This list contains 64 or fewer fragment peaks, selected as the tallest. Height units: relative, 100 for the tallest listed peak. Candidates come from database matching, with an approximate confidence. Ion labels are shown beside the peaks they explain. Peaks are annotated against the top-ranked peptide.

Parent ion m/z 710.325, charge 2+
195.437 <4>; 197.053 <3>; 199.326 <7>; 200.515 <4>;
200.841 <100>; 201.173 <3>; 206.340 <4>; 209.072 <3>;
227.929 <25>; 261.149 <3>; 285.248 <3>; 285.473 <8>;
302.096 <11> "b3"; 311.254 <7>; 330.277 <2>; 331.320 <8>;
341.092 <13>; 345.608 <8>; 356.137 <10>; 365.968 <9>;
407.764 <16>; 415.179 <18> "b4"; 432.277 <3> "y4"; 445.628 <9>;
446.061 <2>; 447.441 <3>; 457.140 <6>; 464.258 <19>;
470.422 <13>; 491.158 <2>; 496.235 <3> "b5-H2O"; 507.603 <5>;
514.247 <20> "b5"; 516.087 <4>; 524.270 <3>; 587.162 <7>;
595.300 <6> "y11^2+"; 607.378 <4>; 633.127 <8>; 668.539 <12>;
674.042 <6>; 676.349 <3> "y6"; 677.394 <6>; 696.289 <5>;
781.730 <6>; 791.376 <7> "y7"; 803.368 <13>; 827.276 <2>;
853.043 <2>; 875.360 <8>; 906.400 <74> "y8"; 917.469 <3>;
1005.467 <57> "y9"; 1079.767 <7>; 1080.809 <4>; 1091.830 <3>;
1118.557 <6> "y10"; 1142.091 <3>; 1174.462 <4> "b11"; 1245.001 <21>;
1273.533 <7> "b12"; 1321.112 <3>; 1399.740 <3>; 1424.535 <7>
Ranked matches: {"DDALVDDDESVVK": 0.99}
Mods: none
Molecular formula: C58H94N14O27
Monoisotopic mass: 1418.6413 Da
Matched intensity: 33%
Bonds covered: 9 of 12
Organism: Bombyx mori

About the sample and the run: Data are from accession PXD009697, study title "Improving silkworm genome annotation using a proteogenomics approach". The sample was prepared from Bombyx mori. The sample was digested using trypsin. Source instrument: LTQ Orbitrap.